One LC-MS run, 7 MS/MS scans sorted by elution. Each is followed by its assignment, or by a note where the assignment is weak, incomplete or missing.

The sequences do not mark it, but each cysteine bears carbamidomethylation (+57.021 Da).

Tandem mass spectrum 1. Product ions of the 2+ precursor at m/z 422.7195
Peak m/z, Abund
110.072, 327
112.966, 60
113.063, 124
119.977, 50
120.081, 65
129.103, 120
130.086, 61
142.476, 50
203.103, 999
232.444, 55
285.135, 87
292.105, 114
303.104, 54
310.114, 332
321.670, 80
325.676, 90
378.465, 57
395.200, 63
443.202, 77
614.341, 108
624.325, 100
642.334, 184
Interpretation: not identified

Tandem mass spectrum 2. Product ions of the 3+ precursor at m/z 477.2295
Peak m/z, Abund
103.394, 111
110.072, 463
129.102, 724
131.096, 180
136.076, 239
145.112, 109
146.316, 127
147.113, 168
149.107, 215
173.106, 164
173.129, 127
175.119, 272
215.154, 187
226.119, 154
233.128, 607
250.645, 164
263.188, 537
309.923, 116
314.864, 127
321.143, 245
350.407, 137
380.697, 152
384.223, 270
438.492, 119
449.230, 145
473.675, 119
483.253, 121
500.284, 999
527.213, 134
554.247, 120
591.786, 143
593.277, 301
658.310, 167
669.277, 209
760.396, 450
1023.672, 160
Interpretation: DKCQHPYPVER isolated at M+1, 99%
Labelled peaks:
* 500.28 = y4
* 110.07 = imm H
* 760.40 = y6
* 593.28 = y9^2
* 175.12 = y1
* 136.08 = imm Y
* 669.28 = b5
* 250.65 = y4^2
* 226.12 = b2-H2O
* 449.23 = y7^2
* 483.25 = y4-NH3
* 554.25 = int KCQH

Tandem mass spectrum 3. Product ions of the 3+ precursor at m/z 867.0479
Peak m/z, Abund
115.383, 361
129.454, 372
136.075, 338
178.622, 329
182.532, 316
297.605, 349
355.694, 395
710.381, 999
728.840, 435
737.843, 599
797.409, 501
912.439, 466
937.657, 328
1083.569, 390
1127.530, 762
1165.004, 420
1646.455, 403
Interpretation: M[Oxidation]YQGGAGGGEGAAPSYGGTDSPPSGAGPK isolated at M+2, 60%
Labelled peaks:
* 710.38 = y8
* 1127.53 = y13
* 737.84 = y16^2
* 797.41 = y9
* 912.44 = y10
* 728.84 = y16-H2O^2
* 355.69 = y8^2
* 136.08 = imm Y

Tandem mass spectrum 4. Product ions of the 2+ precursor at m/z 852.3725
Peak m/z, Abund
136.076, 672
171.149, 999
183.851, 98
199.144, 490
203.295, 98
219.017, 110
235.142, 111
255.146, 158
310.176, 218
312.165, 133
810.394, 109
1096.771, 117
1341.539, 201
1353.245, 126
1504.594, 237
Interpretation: VVYDDGDEEELEYK isolated at M+1, 90%
Labelled peaks:
* 171.15 = a2
* 136.08 = imm Y
* 199.14 = b2
* 1504.59 = y12
* 310.18 = y2
* 1341.54 = y11
* 810.39 = y6

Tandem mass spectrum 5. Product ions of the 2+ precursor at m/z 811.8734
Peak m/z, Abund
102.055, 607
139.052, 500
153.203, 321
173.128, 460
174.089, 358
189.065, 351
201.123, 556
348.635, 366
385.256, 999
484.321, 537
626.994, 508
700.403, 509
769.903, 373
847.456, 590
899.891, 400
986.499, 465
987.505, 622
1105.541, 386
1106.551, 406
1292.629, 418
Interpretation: NSEGEEEFSEVPIR isolated at M+1, 90%
Labelled peaks:
* 385.26 = y3
* 102.06 = imm E
* 847.46 = y7
* 484.32 = y4
* 700.40 = y6
* 1106.55 = y9 13C
* 1105.54 = y9
* 174.09 = a2

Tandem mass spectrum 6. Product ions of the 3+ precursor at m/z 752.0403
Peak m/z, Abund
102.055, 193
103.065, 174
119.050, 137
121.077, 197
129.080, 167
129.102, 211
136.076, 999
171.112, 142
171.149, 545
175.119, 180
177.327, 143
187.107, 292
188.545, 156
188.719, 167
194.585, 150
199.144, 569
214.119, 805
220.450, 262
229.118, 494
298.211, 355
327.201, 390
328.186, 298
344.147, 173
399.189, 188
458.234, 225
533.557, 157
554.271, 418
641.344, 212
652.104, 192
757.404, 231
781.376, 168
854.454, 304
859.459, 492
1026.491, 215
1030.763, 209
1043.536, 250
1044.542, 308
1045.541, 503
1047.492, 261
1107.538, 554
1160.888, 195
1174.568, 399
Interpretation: VVVIDDYQDVPTQSESALM[Oxidation]K isolated at M+1, 90%
Labelled peaks:
* 136.08 = imm Y
* 199.14 = b2
* 1107.54 = y10
* 171.15 = a2
* 554.27 = y10^2
* 298.21 = b3
* 1044.54 = y10-CH4SO 13C
* 328.19 = int VID
* 1047.49 = b9
* 1043.54 = y10-CH4SO
* 641.34 = b6
* 129.10 = y1-H2O
* 102.06 = imm E
* 344.15 = int IDD
* 781.38 = y7

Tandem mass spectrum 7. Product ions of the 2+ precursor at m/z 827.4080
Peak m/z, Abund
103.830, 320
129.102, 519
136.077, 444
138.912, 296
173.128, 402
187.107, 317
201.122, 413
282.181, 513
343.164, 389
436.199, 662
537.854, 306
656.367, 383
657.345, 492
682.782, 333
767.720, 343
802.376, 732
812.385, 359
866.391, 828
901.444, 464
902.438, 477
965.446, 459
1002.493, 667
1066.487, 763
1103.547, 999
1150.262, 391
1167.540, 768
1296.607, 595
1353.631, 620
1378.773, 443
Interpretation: VSLGETTVDMAIGGM[Oxidation]R isolated at M+1, 90%; VSLGETTVDM[Oxidation]AIGGMR isolated at M+1, 10%
Too few site-determining ions to place the modification firmly.
Labelled peaks (best match):
* 1103.55 = y11-CH4SO
* 866.39 = y8
* 1167.54 = y11
* 1066.49 = y10
* 1002.49 = y10-CH4SO
* 436.20 = y4
* 1353.63 = y13
* 1296.61 = y12
* 282.18 = b3-H2O
* 902.44 = b9
* 965.45 = y9
* 201.12 = int SL
* 173.13 = int SL-CO
* 187.11 = b2

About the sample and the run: The sample derives from Physcomitrium patens. The study asks how loss of the plastid/mitochondrial glutathione reductase GR1 affects the moss proteome and redox balance. Wild-type background (redox sensor line) and gr1 knockout protonema were metabolically labelled with 15N and mixed, under low light or after 1 h of high light, with one label swap per light condition. Digestion of the proteins employed trypsin. Instrument: Q Exactive, HCD.